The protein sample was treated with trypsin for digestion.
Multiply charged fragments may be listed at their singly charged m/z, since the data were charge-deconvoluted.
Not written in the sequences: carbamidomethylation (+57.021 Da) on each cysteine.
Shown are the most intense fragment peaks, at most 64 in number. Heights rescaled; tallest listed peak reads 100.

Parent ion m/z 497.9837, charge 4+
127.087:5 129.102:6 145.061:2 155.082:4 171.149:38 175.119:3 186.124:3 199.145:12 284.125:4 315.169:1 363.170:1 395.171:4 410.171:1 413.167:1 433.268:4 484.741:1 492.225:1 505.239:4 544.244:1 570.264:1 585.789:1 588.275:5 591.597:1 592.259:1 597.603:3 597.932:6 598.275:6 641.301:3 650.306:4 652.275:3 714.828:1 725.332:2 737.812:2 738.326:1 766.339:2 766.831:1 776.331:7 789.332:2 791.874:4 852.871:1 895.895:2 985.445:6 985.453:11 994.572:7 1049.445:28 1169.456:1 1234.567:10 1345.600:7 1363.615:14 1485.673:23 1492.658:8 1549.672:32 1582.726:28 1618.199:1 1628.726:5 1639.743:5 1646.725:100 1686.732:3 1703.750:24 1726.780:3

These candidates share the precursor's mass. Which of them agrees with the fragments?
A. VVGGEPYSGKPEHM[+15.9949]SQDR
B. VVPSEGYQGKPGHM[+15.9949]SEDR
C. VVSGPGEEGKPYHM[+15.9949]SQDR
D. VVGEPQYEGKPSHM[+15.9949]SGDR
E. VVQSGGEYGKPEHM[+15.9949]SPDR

C.

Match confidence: high
Labelled peaks: 127.087 [int. GP-CO]; 145.061 [int. SG]; 155.082 [int. GP]; 171.149 [a2]; 175.119 [y1]; 186.124 [int. GK]; 199.145 [b2]; 284.125 [int. PGE]; 315.169 [int. EGK]; 363.170 [y6-CH4SO^2]; 395.171 [y6^2]; 413.167 [int. PGEE]; 505.239 [y4]; 588.275 [y5-CH4SO]; 597.603 [y16^3]; 597.932 [y16^3 isotope]; 652.275 [y5]; 725.332 [y6-CH4SO]; 738.326 [y12-NH3^2]; 766.339 [y13-H2O^2]; 766.831 [y13-NH3^2]; 789.332 [y6]; 895.895 [y16^2]; 985.453 [y8-CH4SO]; 1049.445 [y8]; 1234.567 [y10]; 1345.600 [y11-H2O]; 1363.615 [y11]; 1485.673 [y13-CH4SO]; 1492.658 [y12]; 1549.672 [y13]; 1582.726 [y14-CH4SO]; 1628.726 [y14-H2O]; 1639.743 [y15-CH4SO]; 1646.725 [y14]; 1686.732 [y15-NH3]; 1703.750 [y15]; 1726.780 [y16-CH4SO]